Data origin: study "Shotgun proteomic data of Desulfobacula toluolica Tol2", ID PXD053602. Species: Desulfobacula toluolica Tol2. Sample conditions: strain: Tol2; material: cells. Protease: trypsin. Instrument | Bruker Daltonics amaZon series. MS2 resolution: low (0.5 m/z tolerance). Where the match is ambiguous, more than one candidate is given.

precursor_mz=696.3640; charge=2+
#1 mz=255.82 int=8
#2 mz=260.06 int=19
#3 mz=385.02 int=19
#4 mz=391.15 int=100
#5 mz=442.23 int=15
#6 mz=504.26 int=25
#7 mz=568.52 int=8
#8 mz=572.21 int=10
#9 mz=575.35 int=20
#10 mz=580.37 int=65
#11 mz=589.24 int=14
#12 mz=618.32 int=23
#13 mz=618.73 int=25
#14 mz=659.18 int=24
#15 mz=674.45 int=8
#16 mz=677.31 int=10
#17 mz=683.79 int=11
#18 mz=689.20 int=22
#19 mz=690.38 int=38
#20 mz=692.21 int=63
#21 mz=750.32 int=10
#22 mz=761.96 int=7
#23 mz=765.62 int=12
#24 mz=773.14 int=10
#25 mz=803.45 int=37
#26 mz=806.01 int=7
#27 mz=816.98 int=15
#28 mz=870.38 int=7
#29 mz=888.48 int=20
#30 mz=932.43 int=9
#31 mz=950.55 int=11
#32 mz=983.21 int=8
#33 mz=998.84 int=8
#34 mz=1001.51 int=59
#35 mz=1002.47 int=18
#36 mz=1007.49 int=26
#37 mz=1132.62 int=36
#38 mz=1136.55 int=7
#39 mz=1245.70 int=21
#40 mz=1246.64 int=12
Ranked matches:
1. GVVEGFLDALMIK - firm
Mods: none | Calculated monoisotopic mass: 1390.7530 Da | Explained intensity: 61% | Backbone bonds with an ion: 11 of 12 | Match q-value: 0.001 | From protein: Phenylalanine--tRNA ligase beta subunit (pheT, K0NCQ3) | Taxon: Desulfobacula toluolica | Neutral mass: 1390.713 Da
Identified fragments:
#1 mz=255.82 int=8 = unknown
#2 mz=260.06 int=19 = y2
#3 mz=385.02 int=19 = unknown
#4 mz=391.15 int=100 = y3
#5 mz=442.23 int=15 = b5
#6 mz=504.26 int=25 = y4
#7 mz=568.52 int=8 = unknown
#8 mz=572.21 int=10 = unknown
#9 mz=575.35 int=20 = y5
#10 mz=580.37 int=65 = unknown
#11 mz=589.24 int=14 = b6
#12 mz=618.32 int=23 = y11++
#13 mz=618.73 int=25 = unknown
#14 mz=659.18 int=24 = unknown
#15 mz=674.45 int=8 = a7
#16 mz=677.31 int=10 = unknown
#17 mz=683.79 int=11 = unknown
#18 mz=689.20 int=22 = unknown
#19 mz=690.38 int=38 = y6
#20 mz=692.21 int=63 = unknown
#21 mz=750.32 int=10 = unknown
#22 mz=761.96 int=7 = unknown
#23 mz=765.62 int=12 = unknown
#24 mz=773.14 int=10 = unknown
#25 mz=803.45 int=37 = y7
#26 mz=806.01 int=7 = unknown
#27 mz=816.98 int=15 = unknown
#28 mz=870.38 int=7 = b9-H2O
#29 mz=888.48 int=20 = b9
#30 mz=932.43 int=9 = y8-H2O
#31 mz=950.55 int=11 = y8
#32 mz=983.21 int=8 = unknown
#33 mz=998.84 int=8 = unknown
#34 mz=1001.51 int=59 = b10
#35 mz=1002.47 int=18 = b10 isotope
#36 mz=1007.49 int=26 = y9
#37 mz=1132.62 int=36 = b11
#38 mz=1136.55 int=7 = y10
#39 mz=1245.70 int=21 = b12
#40 mz=1246.64 int=12 = b12 isotope